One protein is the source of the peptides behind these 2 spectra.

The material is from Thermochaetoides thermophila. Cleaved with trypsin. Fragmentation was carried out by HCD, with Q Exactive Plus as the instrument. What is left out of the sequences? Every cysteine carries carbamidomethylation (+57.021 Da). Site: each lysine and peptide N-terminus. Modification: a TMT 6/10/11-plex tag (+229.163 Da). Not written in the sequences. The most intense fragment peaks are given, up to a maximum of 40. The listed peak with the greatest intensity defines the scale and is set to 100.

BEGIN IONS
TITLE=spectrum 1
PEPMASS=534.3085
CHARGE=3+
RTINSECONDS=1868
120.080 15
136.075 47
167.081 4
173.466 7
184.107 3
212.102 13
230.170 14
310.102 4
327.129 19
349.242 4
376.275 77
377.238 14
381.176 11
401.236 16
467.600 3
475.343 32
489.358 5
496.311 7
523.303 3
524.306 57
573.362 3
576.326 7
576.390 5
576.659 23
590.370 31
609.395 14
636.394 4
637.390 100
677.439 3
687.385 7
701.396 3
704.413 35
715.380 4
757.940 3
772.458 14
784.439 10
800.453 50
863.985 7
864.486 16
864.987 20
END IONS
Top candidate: FFLYPNDVK (99%)
Peak annotations: 120.080: F immonium, 136.075: Y immonium, 184.107: int PN-CO, 212.102: int PN, 230.170: whole tag, 327.129: int PND, 349.242: a1, 376.275: y1, 377.238: b1, 401.236: y5²⁺, 475.343: y2, 496.311: a2, 524.306: b2, 590.370: y3, 609.395: a3, 637.390: b3, 687.385: y4-NH3, 704.413: y4, 772.458: a4, 784.439: y5-NH3, 800.453: b4

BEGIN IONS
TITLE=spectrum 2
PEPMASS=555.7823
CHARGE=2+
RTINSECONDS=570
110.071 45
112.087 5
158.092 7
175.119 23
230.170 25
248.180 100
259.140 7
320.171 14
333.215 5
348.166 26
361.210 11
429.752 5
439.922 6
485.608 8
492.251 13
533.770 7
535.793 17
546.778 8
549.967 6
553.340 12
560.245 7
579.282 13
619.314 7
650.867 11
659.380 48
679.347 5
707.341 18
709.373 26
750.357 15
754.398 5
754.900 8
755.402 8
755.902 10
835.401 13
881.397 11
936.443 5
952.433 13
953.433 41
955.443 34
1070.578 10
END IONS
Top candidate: MMSQQTR (99%)
Peak annotations: 112.087: R-NH3 immonium, 158.092: y1-NH3, 175.119: y1, 230.170: whole tag, 259.140: y2-NH3, 333.215: a1, 361.210: b1, 492.251: b2, 546.778: precursor-H2O²⁺, 579.282: b3, 619.314: y5, 679.347: a4, 707.341: b4, 750.357: y6, 835.401: b5, 936.443: b6

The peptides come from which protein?
Probable alpha/beta-glucosidase agdC (CTHT_0050770, G0SD45, Chaetomium thermophilum).

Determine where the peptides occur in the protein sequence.
MMSQQTR (581-587), FFLYPNDVK (733-741).

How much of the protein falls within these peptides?
They cover 2% of the protein, 16 of its 926 residues.